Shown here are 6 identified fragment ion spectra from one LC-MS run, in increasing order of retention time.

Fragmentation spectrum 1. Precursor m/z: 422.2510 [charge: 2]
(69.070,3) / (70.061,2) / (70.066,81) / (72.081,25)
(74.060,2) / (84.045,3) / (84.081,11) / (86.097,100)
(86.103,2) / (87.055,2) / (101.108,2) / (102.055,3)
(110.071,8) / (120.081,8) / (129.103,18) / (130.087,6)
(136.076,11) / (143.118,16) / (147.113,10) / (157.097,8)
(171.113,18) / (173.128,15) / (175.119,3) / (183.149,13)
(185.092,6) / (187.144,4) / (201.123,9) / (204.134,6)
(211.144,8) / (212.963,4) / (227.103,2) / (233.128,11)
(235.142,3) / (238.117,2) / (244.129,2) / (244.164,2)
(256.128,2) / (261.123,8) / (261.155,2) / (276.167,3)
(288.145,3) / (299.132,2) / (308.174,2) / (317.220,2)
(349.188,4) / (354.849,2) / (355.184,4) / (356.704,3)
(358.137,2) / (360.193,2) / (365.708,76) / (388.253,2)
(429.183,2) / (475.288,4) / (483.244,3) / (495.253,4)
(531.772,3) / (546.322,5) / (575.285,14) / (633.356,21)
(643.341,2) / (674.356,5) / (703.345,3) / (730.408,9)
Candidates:
- LPSASALGK [confident, 99%]
Precursor mass error: +1.5 ppm; Matched intensity: 69%; Backbone bonds with an ion: 8 of 8; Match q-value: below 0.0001
Assigned peaks: 70.066 (Imm-P) | 84.081 (Imm-K-NH3) | 86.097 (Imm-L/I) | 101.108 (Imm-K) | 129.103 (y1-H2O) | 130.087 (y1-NH3) | 143.118 (int. LG-CO) | 147.113 (y1) | 157.097 (int. PS-CO) | 171.113 (int. LG) | 183.149 (a2) | 185.092 (int. PS) | 204.134 (y2) | 211.144 (b2) | 238.117 (int. PSA-H2O) | 256.128 (int. PSA) | 308.174 (y7-H2O++) | 317.220 (y3) | 356.704 (y8-H2O++) | 365.708 (y8++) | 388.253 (y4) | 475.288 (y5) | 546.322 (y6) | 633.356 (y7) | 730.408 (y8)

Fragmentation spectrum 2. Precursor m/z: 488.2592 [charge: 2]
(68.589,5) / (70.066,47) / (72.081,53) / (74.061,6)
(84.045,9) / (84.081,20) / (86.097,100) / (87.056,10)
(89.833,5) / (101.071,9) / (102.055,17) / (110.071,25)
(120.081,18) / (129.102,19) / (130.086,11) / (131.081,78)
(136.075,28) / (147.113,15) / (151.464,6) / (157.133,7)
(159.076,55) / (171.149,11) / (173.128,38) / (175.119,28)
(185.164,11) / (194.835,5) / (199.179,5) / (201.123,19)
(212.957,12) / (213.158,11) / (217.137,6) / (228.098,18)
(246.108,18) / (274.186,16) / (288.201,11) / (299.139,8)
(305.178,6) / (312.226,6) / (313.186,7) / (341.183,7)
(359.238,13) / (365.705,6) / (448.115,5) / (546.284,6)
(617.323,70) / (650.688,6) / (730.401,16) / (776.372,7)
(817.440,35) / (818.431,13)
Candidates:
- SASLEEAIR [confident, 99%]
Precursor mass error: +0.6 ppm; Matched intensity: 56%; Backbone bonds with an ion: 6 of 8; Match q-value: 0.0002
Assigned peaks: 84.045 (Imm-E-H2O) | 86.097 (Imm-L/I) | 102.055 (Imm-E) | 131.081 (a2) | 159.076 (b2) | 173.128 (int. SL-CO) | 175.119 (y1) | 201.123 (int. SL) | 228.098 (b3-H2O) | 246.108 (b3) | 288.201 (y2) | 341.183 (b4-H2O) | 359.238 (y3) | 365.705 (y6++) | 617.323 (y5) | 730.401 (y6) | 817.440 (y7)

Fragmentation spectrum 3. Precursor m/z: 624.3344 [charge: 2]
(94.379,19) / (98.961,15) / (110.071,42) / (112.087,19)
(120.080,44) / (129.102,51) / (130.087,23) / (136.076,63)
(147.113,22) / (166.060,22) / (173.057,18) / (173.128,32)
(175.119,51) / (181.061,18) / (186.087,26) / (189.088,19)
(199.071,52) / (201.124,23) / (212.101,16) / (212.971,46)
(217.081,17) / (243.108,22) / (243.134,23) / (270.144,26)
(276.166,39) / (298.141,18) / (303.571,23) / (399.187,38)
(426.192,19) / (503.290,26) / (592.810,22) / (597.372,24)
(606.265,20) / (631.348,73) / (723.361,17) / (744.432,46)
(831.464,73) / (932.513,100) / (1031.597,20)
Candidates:
- ESVTSLQNITR [confident, 99%]
Precursor mass error: +2.0 ppm; Matched intensity: 53%; Backbone bonds with an ion: 8 of 10; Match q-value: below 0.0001
Assigned peaks: 112.087 (Imm-R-NH3) | 173.128 (int. VT-CO) | 175.119 (y1) | 189.088 (a2) | 199.071 (b2-H2O) | 201.124 (int. VT) | 217.081 (b2) | 243.108 (int. QN) | 276.166 (y2) | 298.141 (b3-H2O) | 399.187 (b4-H2O) | 503.290 (y4) | 631.348 (y5) | 744.432 (y6) | 831.464 (y7) | 932.513 (y8) | 1031.597 (y9)

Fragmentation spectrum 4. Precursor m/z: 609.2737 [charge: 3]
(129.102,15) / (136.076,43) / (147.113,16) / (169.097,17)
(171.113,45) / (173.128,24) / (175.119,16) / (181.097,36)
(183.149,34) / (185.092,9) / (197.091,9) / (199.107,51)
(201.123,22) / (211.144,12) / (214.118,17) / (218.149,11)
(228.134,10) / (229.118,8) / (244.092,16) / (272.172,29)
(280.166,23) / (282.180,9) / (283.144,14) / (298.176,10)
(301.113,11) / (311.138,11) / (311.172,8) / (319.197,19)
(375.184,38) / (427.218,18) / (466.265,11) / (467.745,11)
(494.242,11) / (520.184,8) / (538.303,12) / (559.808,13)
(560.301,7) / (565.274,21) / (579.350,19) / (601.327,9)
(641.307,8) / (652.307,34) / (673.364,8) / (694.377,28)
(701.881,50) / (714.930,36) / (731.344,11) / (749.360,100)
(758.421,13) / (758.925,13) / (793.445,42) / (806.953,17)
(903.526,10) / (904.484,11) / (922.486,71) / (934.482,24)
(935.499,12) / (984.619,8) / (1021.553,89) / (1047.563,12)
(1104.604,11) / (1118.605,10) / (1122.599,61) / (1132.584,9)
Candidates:
- YFVQGMGYMPSASMTR [fairly confident, 90%]
Precursor mass error: -0.3 ppm; Matched intensity: 21%; Backbone bonds with an ion: 6 of 15; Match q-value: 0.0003
Assigned peaks: 136.076 (Imm-Y) | 175.119 (y1) | 283.144 (y5++) | 311.138 (b2) | 375.184 (y7++) | 494.242 (y4) | 565.274 (y5) | 652.307 (y6) | 731.344 (y7-H2O) | 749.360 (y7)

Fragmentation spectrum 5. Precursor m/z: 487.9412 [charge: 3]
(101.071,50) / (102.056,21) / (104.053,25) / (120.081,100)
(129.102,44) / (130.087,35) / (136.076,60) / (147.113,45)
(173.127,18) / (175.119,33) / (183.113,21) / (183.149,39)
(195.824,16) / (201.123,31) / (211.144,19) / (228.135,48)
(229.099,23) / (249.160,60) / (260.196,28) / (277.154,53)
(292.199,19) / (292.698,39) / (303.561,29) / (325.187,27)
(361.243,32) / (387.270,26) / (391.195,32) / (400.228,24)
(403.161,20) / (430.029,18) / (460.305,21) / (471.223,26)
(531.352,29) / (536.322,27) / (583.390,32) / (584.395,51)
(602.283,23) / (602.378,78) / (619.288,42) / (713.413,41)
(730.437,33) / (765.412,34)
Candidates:
- INYPMLQAAVTLK [confident, 99%]
Precursor mass error: -3.0 ppm; Matched intensity: 54%; Backbone bonds with an ion: 10 of 12; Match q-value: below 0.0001
Assigned peaks: 101.071 (Imm-Q) | 104.053 (Imm-M) | 129.102 (y1-H2O) | 130.087 (y1-NH3) | 136.076 (Imm-Y) | 147.113 (y1) | 173.127 (int. VT-CO) | 183.113 (int. VT-H2O) | 201.123 (int. VT) | 228.135 (b2) | 229.099 (int. PM) | 260.196 (y2) | 361.243 (y3) | 391.195 (b3) | 460.305 (y4) | 471.223 (b4-NH3) | 531.352 (y5) | 536.322 (y10++) | 602.378 (y6) | 619.288 (b5) | 713.413 (y7-NH3) | 730.437 (y7)

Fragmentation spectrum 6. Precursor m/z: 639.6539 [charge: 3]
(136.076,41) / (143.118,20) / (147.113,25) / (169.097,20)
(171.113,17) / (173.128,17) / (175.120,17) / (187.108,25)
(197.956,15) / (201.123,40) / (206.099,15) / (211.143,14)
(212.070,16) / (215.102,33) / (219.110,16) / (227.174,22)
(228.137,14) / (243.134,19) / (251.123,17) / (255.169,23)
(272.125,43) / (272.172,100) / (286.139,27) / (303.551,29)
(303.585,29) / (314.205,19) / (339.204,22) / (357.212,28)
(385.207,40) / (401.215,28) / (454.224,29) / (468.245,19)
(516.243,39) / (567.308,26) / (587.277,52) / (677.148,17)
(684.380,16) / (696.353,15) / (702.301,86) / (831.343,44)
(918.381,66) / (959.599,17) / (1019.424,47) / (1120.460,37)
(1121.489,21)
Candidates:
- VDGLVSLLTTSEDADEPR [confident, 99%]
Precursor mass error: +1.3 ppm; Matched intensity: 65%; Backbone bonds with an ion: 14 of 17; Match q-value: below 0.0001
Assigned peaks: 143.118 (int. GL-CO) | 171.113 (int. GL) | 173.128 (int. SL-CO) | 175.120 (y1) | 187.108 (a2) | 201.123 (int. SL) | 215.102 (b2) | 227.174 (int. LL) | 272.125 (b3) | 272.172 (y2) | 286.139 (int. DGL) | 314.205 (int. SLL) | 357.212 (a4) | 385.207 (b4) | 401.215 (y3) | 516.243 (y4) | 587.277 (y5) | 684.380 (b7) | 702.301 (y6) | 831.343 (y7) | 918.381 (y8) | 1019.424 (y9) | 1120.460 (y10)

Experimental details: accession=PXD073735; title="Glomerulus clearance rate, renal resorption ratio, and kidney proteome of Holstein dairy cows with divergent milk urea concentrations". Sample origin: Bos taurus. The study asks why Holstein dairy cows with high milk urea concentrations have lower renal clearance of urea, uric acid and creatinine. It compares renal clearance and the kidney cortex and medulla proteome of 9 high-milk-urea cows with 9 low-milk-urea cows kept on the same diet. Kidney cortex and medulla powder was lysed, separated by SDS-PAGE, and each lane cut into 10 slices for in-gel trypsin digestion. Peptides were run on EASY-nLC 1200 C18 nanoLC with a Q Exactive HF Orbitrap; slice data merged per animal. Recorded for this sample: strain: German Holstein; material: kidney cortex and medulla; medium: total mixed ration, 15% crude protein. Proteolytic enzyme: trypsin. The experiment used Q Exactive HF as its mass spectrometer.